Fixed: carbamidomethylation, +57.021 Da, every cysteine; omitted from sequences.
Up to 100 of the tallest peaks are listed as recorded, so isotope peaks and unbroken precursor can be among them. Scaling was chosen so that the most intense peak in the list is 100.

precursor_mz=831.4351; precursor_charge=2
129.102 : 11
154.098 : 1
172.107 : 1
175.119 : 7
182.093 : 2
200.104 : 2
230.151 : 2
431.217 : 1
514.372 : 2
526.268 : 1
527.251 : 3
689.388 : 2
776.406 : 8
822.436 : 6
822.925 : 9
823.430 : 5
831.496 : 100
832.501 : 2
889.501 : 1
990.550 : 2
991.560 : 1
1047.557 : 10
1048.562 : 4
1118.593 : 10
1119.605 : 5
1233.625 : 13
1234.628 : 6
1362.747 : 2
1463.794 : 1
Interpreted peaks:
175.119 y1 +R
689.388 y6
776.406 y7 +S
889.501 y8 +I
990.550 y9 +T
1047.557 y10 +G
1118.593 y11 +A
1233.625 y12 +D
200.104 b2 +QA
182.093 b2-H2O
526.268 b5-H2O
527.251 b5-NH3
172.107 a2
822.436 p-H2O++
822.925 p-NH3++
230.151 TK internal
823.430 p-NH3++ isotope
991.560 y9 isotope
1048.562 y10 isotope
1119.605 y11 isotope
1234.628 y12 isotope
First choice: QATKDAGTISGMNVLR
Conf.: almost certain
Modifications: none | Chemical formula: C68H120N22O24S | Monoisotopic mass: 1660.8567 Da | Precursor mass error: -0.6 ppm | Bonds covered: 9 of 15 | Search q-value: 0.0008 | Source protein: Heat shock protein 70 (DPMN_076441, A0A9D3YM93) | Residues: 156-171 | Species: Dreissena polymorpha | Observed mass: 1660.856 Da | Stretches of unproven order: Q1-A2, T3-K4, G11-L15

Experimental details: Organism(s): Dreissena polymorpha. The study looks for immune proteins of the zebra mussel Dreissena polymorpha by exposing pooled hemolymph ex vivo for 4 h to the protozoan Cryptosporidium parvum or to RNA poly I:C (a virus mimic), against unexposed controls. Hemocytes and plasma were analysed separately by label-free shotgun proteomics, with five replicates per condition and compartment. Cleaved with trypsin. Mass spectrometer used: Q Exactive HF.